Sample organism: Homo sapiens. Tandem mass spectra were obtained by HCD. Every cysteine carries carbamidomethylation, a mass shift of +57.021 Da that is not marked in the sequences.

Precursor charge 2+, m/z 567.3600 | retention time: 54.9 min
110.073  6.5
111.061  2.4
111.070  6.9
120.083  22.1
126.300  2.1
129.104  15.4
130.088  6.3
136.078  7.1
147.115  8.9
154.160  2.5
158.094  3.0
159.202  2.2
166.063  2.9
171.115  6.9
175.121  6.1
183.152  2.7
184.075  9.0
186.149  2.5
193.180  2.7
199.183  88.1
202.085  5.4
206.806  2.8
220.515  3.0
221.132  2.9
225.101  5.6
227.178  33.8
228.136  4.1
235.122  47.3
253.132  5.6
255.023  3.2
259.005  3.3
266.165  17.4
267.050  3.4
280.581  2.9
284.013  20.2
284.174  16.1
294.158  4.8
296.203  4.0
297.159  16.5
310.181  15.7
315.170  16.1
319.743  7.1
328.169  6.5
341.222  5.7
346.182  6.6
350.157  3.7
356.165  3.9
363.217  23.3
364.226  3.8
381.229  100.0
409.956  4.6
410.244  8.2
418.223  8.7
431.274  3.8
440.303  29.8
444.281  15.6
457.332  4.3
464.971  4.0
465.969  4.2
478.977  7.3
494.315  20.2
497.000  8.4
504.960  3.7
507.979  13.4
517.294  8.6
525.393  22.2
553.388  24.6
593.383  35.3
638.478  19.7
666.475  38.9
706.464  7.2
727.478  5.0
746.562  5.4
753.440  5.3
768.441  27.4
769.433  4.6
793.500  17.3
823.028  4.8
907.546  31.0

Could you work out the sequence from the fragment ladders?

The neutral mass is 1132.705 Da for the 2+ precursor at m/z 567.3600.

y series, reading in from the C-terminus, initial value water plus a proton (19.018):
y1 147.115: +128.097 = K
y2 284.174: +137.059 = H
y3 381.229: +97.055 = P
y4 494.315: +113.086 = L/I
y5 593.383: +99.068 = V
y6 706.464: +113.081 = L/I
y7 793.500: +87.036 = S
y8 907.546: +114.046 = N
From the last y ion to the intact peptide (MH+): 226.17 = a gap consistent with L/I + L/I

Reading the b ions from the N-terminus, with a proton (1.007) as the start:
b2 227.178: +226.171 = a gap consistent with L/I + L/I
b3 341.222: +114.044 = N

Together the steps give [gap 226.171]NSLVLPHK, with each open stretch written as its mass. L = Leu or Ile.

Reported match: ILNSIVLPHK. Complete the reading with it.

IL accounts for the 226.171 gap (calc. 226.168).
Total: 1132.697 Da calculated, 1132.705 Da from the precursor.

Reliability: very strong
Marked peaks: [(381.229, "y(3)"), (199.183, "a(2)"), (593.383, "y(5)"), (227.178, "b(2)"), (907.546, "y(8)"), (363.217, "y(3)-H2O"), (494.315, "y(4)"), (266.165, "y(2)-H2O"), (793.500, "y(7)"), (297.159, "LNS-H2O internal"), (284.174, "y(2)"), (315.170, "LNS internal"), (129.104, "y(1)-H2O"), (147.115, "y(1)"), (410.244, "b(4)-H2O"), (706.464, "y(6)"), (110.073, "immonium H"), (130.088, "y(1)-NH3"), (341.222, "b(3)")]